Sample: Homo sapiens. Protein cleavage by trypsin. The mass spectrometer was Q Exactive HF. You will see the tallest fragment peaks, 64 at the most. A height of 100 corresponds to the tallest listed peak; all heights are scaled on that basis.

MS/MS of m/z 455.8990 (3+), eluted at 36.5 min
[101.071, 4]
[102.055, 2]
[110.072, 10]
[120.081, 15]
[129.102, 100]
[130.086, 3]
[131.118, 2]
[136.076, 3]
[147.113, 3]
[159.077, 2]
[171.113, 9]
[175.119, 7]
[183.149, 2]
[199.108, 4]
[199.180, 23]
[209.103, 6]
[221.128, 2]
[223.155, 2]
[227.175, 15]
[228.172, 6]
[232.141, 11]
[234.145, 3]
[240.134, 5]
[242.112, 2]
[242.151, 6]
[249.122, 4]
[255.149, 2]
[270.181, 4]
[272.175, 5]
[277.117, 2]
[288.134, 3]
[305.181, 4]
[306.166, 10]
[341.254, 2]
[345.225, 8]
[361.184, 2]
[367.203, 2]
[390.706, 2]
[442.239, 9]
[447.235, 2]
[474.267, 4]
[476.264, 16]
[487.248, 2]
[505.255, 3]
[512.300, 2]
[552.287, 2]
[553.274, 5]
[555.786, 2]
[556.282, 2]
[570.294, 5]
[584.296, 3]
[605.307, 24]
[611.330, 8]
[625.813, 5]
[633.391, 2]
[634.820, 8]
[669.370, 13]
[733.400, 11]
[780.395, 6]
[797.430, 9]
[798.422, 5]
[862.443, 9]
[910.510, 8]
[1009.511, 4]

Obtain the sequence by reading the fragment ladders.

From precursor m/z 455.8990 and charge 3+, the neutral mass comes to 1364.675 Da.

y ladder, read from the C-terminal end, beginning with water plus a proton (19.018):
y1 175.119: +156.101 = R
y2 232.141: +57.022 = G
y3 345.225: +113.084 = L/I
y4 476.264: +131.039 = M
y5 605.307: +129.043 = E
y6 733.400: +128.093 = K
y7 862.443: +129.043 = E
y8 1009.511: +147.068 = F
What is left from the last y ion to MH+: 356.17 = a gap (residues unknown)

These steps get as far as [356.17 Da]FEKEMLGR, leaving the gaps open. L stands for leucine or isoleucine, which have the same mass.

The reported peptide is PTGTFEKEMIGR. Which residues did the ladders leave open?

Gap 356.17 -> PTGT (356.170)
The whole peptide comes to 1364.676 Da, against 1364.675 measured.

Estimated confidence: 0.99
Labelled peaks: y1 = 175.119; y2 = 232.141; y3 = 345.225; y4 = 476.264; y5 = 605.307; y6 = 733.400; y6^2 = 367.203; y7 = 862.443; y8 = 1009.511; y8^2 = 505.255; y9^2 = 555.786; y10^2 = 584.296; y11^2 = 634.820; b2 = 199.108; y11-H2O^2 = 625.813; a2 = 171.113; Imm-E = 102.055; Imm-F = 120.081; y9^2+i = 556.282